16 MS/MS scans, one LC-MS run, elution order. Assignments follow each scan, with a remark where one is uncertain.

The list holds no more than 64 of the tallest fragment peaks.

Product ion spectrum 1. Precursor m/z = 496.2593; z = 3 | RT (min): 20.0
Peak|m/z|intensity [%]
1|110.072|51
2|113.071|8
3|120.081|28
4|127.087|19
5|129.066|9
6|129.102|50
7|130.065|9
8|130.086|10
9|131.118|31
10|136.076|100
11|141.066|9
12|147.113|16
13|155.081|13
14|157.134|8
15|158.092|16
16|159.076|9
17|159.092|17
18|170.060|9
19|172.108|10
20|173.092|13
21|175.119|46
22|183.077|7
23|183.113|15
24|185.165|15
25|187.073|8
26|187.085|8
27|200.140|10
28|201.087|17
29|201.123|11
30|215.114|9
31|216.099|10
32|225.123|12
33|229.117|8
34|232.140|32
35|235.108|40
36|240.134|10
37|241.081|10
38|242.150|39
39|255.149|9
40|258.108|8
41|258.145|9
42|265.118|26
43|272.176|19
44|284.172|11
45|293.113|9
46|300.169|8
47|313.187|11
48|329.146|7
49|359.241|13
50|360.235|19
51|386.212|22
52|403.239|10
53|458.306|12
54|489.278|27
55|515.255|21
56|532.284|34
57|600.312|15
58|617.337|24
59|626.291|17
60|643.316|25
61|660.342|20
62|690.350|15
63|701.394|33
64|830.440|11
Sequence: IQAEGTNLQEK[+43.0058]GR, 90%
Peak identities:
  175.119 y1
  232.140 y2
  403.239 y3
  532.284 y4
  660.342 y5
  242.150 b2
  313.187 b3
  158.092 y1-NH3
  215.114 y2-NH3
  386.212 y3-NH3
  515.255 y4-NH3
  643.316 y5-NH3
  225.123 b2-NH3
  258.108 int AEG
  329.146 int QAE

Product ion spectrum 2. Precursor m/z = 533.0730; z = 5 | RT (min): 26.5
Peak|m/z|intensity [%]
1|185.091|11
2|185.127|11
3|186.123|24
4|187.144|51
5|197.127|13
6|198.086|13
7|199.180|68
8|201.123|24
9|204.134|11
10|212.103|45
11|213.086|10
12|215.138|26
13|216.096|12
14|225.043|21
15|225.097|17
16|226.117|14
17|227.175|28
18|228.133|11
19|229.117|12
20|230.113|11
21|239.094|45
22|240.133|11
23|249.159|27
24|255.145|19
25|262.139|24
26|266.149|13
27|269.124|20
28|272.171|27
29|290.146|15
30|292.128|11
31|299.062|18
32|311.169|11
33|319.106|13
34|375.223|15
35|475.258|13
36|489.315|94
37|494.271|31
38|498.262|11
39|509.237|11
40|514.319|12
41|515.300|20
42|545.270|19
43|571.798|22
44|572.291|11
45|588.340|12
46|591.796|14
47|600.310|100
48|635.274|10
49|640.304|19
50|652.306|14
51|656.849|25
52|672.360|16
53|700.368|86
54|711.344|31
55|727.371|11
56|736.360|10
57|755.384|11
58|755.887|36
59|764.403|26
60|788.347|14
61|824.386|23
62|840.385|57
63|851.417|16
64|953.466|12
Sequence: ATQSHELGPNVQSLPDRNEIK[+57.0215]DR, 40%
Peak identities:
  290.146 y2
  475.258 y3
  588.340 y4
  494.271 y7++
  600.310 y9++
  656.849 y10++
  700.368 y11++
  764.403 y12++
  824.386 b8
  591.796 y9-NH3++
  755.384 y12-H2O++
  755.887 y12-NH3++
  509.237 b10-H2O++
  269.124 int GPN
  311.169 int PNV

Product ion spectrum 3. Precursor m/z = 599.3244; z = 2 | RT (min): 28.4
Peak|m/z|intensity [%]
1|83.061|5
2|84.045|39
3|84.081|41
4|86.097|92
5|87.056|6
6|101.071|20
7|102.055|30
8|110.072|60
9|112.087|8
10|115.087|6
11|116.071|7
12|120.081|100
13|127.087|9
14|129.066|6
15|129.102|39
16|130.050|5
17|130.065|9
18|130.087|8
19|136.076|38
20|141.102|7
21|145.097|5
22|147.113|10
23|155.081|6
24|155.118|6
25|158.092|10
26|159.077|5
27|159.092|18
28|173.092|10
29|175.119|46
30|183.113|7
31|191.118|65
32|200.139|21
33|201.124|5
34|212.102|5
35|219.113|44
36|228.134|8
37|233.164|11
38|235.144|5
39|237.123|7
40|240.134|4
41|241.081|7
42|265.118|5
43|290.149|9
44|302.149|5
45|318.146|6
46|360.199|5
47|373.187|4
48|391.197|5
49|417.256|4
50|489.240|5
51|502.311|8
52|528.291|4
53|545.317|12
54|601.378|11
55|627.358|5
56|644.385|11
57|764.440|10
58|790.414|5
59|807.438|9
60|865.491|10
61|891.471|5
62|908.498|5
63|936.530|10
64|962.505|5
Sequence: AFATYVQAK[+43.0058]R, 90%
Peak identities:
  175.119 y1
  417.256 y3
  545.317 y4
  644.385 y5
  807.438 y6
  908.498 y7
  219.113 b2
  290.149 b3
  391.197 b4
  158.092 y1-NH3
  528.291 y4-NH3
  627.358 y5-NH3
  790.414 y6-NH3
  891.471 y7-NH3
  962.505 y8-NH3
  373.187 b4-H2O
  191.118 a2
  84.045 Q-NH3 immonium
  101.071 Q immonium
  112.087 R-NH3 immonium
  120.081 F immonium
  136.076 Y immonium

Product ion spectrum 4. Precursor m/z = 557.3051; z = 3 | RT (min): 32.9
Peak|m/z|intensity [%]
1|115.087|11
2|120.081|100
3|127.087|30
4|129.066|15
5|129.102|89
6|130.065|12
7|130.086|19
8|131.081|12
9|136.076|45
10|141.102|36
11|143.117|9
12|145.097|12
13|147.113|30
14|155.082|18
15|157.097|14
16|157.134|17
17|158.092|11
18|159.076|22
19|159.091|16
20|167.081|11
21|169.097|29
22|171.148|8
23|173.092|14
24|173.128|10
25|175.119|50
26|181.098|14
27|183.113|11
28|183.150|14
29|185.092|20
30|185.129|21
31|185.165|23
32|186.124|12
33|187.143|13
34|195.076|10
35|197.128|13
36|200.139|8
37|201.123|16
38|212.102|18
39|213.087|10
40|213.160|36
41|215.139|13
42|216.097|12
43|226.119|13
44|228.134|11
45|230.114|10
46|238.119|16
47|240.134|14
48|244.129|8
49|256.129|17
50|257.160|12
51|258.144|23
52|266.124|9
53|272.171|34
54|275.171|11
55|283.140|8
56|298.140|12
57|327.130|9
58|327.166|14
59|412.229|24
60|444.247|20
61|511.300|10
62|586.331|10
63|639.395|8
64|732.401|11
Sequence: no reliable match

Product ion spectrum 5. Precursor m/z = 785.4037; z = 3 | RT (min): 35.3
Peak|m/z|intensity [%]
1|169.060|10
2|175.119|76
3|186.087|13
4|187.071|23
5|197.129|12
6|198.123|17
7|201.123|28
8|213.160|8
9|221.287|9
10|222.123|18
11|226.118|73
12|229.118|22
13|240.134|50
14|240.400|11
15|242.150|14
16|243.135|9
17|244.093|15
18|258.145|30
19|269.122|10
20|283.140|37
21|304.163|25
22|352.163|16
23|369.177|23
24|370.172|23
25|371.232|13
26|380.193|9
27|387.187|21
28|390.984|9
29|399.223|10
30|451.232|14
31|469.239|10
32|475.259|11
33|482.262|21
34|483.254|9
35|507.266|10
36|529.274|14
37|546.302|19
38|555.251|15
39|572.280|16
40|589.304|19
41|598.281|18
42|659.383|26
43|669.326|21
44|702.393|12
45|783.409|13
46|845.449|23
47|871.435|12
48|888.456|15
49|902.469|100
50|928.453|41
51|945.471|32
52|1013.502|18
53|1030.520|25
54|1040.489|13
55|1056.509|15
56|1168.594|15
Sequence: EKELPQGSVEALQGGEINK[+43.0058]ER, 65%
Peak identities:
  175.119 y1
  304.163 y2
  475.259 y3
  589.304 y4
  702.393 y5
  888.456 y7
  945.471 y8
  258.145 b2
  387.187 b3
  1168.594 b11
  572.280 y4-NH3
  871.435 y7-NH3
  928.453 y8-NH3
  1056.509 y9-NH3
  240.134 b2-H2O
  369.177 b3-H2O
  482.262 b4-H2O
  483.254 b4-NH3
  244.093 int GGE
  283.140 int PQG
  370.172 int PQGS
  371.232 int KEL
  469.239 int PQGSV
  598.281 int PQGSVE

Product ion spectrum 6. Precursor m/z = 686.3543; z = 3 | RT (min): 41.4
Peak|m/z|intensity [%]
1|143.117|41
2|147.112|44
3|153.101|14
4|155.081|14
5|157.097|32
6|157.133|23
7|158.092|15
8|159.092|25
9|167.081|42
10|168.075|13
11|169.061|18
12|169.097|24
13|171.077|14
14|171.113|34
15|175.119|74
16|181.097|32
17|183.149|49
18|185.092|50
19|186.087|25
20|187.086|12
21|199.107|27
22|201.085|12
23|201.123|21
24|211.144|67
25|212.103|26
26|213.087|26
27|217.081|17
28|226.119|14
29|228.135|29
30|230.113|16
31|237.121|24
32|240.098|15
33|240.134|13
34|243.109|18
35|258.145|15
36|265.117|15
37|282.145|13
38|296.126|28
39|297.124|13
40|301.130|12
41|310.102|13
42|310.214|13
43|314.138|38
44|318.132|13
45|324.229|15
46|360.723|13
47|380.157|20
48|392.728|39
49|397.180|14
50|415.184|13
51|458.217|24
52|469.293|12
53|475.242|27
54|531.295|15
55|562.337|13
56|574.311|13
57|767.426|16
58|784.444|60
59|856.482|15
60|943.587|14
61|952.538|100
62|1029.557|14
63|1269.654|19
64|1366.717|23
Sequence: ANQTYLPSETPAPLVHYR, 90%
Peak identities:
  175.119 y1
  475.242 y3
  574.311 y4
  784.444 y6
  392.728 y6++
  952.538 y8
  1269.654 y11
  1366.717 y12
  186.087 b2
  458.217 y3-NH3
  767.426 y6-NH3
  168.075 b2-H2O
  169.061 b2-NH3
  397.180 b4-H2O
  158.092 a2
  296.126 int PSE-H2O
  310.214 int PLV
  314.138 int PSE
  318.132 int SET
  415.184 int PSET

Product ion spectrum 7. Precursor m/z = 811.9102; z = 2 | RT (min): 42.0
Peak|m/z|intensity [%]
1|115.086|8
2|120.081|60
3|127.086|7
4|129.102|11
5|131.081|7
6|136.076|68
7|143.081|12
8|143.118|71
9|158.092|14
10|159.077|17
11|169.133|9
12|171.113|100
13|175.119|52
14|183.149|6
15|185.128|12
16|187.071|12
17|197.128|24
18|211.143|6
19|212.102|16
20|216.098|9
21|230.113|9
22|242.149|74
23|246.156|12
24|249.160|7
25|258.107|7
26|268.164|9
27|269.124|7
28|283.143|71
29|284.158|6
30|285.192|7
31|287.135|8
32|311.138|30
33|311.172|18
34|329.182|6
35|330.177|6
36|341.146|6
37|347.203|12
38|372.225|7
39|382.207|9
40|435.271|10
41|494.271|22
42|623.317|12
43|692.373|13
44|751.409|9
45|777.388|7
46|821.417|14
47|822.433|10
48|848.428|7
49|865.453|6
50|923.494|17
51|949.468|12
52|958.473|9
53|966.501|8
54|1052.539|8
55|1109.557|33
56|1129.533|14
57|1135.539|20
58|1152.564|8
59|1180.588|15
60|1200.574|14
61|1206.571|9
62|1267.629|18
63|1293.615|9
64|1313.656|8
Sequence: no confident match

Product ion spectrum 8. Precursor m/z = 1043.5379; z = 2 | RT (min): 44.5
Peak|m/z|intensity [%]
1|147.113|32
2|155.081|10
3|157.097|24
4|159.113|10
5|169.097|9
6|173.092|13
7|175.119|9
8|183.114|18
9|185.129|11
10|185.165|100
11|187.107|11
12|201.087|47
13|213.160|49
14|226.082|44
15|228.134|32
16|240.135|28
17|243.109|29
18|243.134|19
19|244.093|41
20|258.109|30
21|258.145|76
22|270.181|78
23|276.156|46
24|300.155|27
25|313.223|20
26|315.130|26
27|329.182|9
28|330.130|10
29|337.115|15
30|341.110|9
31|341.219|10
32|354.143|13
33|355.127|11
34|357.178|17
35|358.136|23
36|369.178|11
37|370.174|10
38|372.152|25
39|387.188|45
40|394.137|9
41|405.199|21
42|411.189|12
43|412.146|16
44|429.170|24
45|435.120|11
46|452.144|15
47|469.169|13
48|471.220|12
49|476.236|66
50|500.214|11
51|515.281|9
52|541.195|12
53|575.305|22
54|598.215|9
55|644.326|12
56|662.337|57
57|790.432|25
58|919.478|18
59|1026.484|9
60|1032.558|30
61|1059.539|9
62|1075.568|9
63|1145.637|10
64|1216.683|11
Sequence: no reliable match

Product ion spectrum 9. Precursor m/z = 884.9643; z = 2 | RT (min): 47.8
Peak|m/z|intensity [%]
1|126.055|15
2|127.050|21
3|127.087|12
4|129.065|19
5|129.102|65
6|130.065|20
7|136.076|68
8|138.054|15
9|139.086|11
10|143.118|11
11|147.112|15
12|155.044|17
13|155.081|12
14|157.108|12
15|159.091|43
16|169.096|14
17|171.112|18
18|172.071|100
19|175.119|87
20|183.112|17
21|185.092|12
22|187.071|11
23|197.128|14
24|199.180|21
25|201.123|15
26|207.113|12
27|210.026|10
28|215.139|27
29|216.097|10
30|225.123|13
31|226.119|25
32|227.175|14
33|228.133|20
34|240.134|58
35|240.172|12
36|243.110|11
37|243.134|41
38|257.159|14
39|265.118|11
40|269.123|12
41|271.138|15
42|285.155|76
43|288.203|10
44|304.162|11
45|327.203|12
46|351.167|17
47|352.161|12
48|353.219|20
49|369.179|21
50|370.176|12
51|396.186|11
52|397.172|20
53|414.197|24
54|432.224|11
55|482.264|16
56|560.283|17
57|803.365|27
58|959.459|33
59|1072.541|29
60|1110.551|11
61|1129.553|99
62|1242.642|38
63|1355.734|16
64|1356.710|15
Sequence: GNLELLGLK[+27.9949]NEQQER, 90%
Peak identities:
  175.119 y1
  304.162 y2
  432.224 y3
  560.283 y4
  803.365 y6
  959.459 y7
  1072.541 y8
  1129.553 y9
  1242.642 y10
  1355.734 y11
  172.071 b2
  285.155 b3
  414.197 b4
  157.108 y1-H2O
  155.044 b2-NH3
  396.186 b4-H2O
  397.172 b4-NH3
  257.159 a3
  143.118 int LG-CO
  171.112 int LG
  199.180 int LL-CO
  215.139 int LE-CO
  225.123 int LE-H2O
  227.175 int LL
  228.133 int NL
  243.134 int LE
  271.138 int K[+27.9949]N
  327.203 int GLK[+27.9949]

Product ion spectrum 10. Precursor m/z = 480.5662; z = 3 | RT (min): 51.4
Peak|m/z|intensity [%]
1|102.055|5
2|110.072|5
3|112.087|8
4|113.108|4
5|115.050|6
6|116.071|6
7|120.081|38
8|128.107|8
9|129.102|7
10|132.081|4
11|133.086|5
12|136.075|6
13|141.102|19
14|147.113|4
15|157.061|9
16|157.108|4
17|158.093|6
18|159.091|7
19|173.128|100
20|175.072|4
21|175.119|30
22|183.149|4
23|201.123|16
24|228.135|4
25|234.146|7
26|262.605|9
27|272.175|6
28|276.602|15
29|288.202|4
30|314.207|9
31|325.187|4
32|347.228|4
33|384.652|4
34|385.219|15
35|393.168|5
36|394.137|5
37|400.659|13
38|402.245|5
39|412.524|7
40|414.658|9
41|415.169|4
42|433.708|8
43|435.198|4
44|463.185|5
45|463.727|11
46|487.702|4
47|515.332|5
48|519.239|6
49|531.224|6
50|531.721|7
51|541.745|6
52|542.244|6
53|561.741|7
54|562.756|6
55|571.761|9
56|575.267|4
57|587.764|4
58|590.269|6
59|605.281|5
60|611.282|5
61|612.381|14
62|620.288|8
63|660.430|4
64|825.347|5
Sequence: SLPSEFEPINLR + a calcium ion in place of two protons (+37.947 Da) (site open), 90%
Peak identities:
  175.119 y1
  288.202 y2
  402.245 y3
  515.332 y4
  612.381 y5
  463.727 y7++
  571.761 y9++
  620.288 y10++
  201.123 b2
  157.108 y1-H2O
  158.093 y1-NH3
  385.219 y3-NH3
  519.239 y8-H2O++
  562.756 y9-H2O++
  611.282 y10-H2O++
  173.128 a2
  228.135 int IN
  325.187 int PIN
  102.055 E immonium
  112.087 R-NH3 immonium
  120.081 F immonium

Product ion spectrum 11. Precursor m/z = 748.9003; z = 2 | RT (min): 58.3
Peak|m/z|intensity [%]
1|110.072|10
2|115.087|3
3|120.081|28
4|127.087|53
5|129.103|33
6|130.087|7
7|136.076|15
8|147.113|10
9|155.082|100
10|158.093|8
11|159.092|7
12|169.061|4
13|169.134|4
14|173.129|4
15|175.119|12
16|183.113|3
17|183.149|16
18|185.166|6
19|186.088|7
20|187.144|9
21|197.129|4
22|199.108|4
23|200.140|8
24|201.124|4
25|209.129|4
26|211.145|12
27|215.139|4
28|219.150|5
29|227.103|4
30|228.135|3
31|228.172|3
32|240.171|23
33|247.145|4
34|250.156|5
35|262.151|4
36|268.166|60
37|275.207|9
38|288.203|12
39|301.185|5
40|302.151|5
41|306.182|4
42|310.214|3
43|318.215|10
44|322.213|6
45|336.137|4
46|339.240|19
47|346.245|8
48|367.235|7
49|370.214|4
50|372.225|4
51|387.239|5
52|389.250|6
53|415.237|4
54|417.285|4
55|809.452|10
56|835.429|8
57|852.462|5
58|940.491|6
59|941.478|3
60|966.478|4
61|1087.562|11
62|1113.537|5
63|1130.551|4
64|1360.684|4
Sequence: not identified

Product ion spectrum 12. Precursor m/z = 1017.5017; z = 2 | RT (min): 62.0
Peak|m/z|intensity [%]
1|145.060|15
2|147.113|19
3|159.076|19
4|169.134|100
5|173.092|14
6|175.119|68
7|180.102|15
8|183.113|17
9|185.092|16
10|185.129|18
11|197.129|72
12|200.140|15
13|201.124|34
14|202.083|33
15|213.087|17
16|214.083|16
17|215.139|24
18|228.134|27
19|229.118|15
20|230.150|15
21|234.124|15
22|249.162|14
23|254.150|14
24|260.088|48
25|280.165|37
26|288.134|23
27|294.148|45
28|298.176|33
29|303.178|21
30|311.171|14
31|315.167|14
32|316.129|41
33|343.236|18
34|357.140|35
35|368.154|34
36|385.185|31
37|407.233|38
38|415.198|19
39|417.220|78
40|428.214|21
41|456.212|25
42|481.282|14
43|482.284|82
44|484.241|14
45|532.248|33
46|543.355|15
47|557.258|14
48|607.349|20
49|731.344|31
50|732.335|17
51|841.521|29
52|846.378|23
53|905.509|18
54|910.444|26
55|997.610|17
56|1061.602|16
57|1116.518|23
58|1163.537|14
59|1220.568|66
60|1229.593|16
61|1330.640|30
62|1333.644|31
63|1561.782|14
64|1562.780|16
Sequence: ASSNLDLLGFGINAEN[+0.9840]NQR, 90%
Peak identities:
  175.119 y1
  303.178 y2
  417.220 y3
  532.248 y4
  732.335 y6
  846.378 y7
  1163.537 y10
  1220.568 y11
  1333.644 y12
  1561.782 y14
  159.076 b2
  456.212 b5-NH3
  315.167 int SNL
  428.214 int INAE
  1562.780 y14 isotope

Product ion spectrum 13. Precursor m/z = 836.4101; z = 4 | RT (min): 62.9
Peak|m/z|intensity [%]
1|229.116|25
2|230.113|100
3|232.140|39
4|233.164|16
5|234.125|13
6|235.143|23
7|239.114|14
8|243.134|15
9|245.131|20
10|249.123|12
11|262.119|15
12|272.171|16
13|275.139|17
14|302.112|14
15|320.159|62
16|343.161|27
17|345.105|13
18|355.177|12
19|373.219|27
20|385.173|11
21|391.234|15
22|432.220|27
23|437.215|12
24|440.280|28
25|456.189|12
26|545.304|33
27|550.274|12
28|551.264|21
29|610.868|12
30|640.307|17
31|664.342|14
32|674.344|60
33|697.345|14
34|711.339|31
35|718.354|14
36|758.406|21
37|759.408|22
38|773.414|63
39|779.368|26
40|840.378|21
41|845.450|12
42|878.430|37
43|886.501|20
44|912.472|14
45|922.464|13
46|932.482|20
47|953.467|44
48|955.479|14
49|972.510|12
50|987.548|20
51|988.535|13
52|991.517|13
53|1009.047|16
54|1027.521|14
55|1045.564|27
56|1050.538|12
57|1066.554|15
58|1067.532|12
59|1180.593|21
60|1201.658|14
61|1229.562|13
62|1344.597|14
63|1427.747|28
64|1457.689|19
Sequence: VGYVGPATDFNYDHQHLGTGPQTLVEIAEGR at M+1, 85%
Peak identities:
  232.140 y2
  432.220 y4
  545.304 y5
  674.344 y6
  773.414 y7
  886.501 y8
  987.548 y9
  1427.747 y14
  320.159 b3
  385.173 int PATD

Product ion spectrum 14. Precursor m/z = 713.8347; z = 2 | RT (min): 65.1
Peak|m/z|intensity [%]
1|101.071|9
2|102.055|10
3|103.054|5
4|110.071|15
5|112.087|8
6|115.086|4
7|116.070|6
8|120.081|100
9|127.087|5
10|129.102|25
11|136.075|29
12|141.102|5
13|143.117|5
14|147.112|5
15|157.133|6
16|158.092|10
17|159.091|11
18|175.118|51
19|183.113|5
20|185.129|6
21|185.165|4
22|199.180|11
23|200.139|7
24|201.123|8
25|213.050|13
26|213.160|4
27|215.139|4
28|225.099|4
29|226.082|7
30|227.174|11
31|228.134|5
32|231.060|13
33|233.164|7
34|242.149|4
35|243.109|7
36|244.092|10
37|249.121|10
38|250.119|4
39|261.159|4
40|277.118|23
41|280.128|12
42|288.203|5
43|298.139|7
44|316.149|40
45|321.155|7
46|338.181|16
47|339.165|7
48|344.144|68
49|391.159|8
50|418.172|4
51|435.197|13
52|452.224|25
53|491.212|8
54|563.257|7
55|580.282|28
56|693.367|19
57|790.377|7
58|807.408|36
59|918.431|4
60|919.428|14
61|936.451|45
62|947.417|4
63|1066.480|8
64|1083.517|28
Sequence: [+27.9949]-SDLFENLQNYR, 90%
Peak identities:
  175.118 y1
  338.181 y2
  452.224 y3
  580.282 y4
  693.367 y5
  807.408 y6
  936.451 y7
  1083.517 y8
  231.060 b2
  344.144 b3
  491.212 b4
  158.092 y1-NH3
  321.155 y2-NH3
  435.197 y3-NH3
  563.257 y4-NH3
  790.377 y6-NH3
  919.428 y7-NH3
  213.050 b2-H2O
  316.149 a3
  200.139 int NL-CO
  226.082 int EN-H2O
  228.134 int NL
  233.164 int LF-CO
  242.149 int LQ
  243.109 int QN
  244.092 int EN
  249.121 int FE-CO
  261.159 int LF
  277.118 int FE
  391.159 int FEN
  101.071 Q immonium
  102.055 E immonium
  112.087 R-NH3 immonium
  120.081 F immonium
  136.075 Y immonium

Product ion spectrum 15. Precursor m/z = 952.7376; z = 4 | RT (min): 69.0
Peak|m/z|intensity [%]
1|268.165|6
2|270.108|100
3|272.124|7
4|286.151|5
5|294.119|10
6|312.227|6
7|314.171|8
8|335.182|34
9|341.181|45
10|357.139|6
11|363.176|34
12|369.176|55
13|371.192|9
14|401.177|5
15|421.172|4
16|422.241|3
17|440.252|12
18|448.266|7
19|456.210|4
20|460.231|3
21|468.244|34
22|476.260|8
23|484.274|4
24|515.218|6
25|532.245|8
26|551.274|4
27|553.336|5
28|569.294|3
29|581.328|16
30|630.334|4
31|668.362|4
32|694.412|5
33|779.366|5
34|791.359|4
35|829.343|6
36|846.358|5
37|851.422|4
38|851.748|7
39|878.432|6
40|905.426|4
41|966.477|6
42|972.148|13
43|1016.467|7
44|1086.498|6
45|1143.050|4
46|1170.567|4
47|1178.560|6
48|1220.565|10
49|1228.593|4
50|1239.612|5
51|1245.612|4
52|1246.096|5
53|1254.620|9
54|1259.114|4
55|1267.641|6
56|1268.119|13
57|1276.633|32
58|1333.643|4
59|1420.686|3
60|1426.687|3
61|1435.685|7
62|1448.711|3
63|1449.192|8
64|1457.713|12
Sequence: unassigned

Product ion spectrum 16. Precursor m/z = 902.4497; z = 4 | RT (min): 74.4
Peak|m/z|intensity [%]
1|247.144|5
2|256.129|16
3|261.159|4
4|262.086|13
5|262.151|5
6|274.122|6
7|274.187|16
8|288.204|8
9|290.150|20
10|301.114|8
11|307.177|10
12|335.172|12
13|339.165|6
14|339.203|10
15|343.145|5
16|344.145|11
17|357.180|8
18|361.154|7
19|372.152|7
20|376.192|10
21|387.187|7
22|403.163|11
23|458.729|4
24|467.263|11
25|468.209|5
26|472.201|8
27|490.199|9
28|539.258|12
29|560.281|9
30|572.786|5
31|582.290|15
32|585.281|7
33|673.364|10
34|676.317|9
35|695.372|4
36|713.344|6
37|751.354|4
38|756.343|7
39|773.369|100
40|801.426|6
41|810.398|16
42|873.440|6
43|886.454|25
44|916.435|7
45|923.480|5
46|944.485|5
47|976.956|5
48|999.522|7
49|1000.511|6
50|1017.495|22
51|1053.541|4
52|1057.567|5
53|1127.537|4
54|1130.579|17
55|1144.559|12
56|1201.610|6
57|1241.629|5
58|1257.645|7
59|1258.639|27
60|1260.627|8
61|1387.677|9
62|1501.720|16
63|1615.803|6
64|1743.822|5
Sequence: KYPQLQDLD[+57.0215]LFVSC[+57.0215]VEINEGALMLPHYNSR, 10% or [+57.0215]-KYPQLQDLDLFVSC[+57.0215]VEINEGALMLPHYNSR, 5% or K[+57.0215]YPQLQDLDLFVSC[+57.0215]VEINEGALMLPHYNSR, 5% or KYPQLQDLDLFVSC[+57.0215]VE[+57.0215]INEGALMLPHYNSR, 5%
The fragments leave the site open.
Peak identities, taking the likeliest candidate:
  262.151 y2
  376.192 y3
  539.258 y4
  676.317 y5
  773.369 y6
  387.187 y6++
  886.454 y7
  1017.495 y8
  1130.579 y9
  1201.610 y10
  1258.639 y11
  1387.677 y12
  1501.720 y13
  751.354 y13++
  1743.822 y15
  873.440 b7
  1053.541 b17++
  756.343 y6-NH3
  247.144 int FV
  261.159 int LF
  301.114 int NEG
  339.203 int PQL
  372.152 int NEGA
  467.263 int PQLQ
  582.290 int PQLQD
  695.372 int PQLQDL

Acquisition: Enzyme used for proteolysis: trypsin. How were the ions fragmented? By HCD.